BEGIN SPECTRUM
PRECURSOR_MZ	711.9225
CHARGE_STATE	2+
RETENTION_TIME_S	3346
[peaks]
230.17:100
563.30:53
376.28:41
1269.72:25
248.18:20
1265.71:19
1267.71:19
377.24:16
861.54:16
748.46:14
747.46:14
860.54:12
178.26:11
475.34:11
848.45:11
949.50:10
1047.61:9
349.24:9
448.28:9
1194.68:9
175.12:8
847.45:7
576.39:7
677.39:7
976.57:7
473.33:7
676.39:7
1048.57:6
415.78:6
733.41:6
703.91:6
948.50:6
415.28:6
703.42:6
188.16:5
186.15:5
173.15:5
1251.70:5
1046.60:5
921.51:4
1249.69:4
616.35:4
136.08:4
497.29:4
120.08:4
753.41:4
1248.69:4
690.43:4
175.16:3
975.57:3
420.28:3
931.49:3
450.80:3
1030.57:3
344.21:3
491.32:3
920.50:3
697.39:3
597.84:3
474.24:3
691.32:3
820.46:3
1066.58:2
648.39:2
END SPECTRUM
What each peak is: 120.08: immonium F, 230.17: tag ion, 349.24: a1, 376.28: y1, 377.24: b1, 420.28: a2, 448.28: b2, 475.34: y2, 563.30: b3, 576.39: y3, 648.39: a4, 676.39: b4, 690.43: y4, 733.41: b5, 747.46: y5, 847.45: b6, 860.54: y6, 920.50: a7, 948.50: b7, 975.57: y7, 1046.60: y8
Candidate: (+229.16)-FADIGNTVK(+229.16)
P(correct): 99%
Modified residues: a TMT 6/10/11-plex tag on the N-terminus and a TMT 6/10/11-plex tag on K9 | Monoisotopic mass: 1421.8284 Da | Intensity explained: 52% | Taxon: Cricetulus griseus | Precursor neutral mass: 1421.830 Da | Residues the ladder does not order: none

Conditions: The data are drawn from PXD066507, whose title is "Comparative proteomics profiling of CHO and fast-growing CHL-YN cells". In terms of species, the sample is from Cricetulus griseus. Conditions of this sample: tmt channels: CHO-K1-IgG cells, CHL-YN-IgG cells, lung tissue (triplicates); fraction: 12. Protein digestion was performed with trypsin. Instrument: Orbitrap Fusion Lumos, HCD.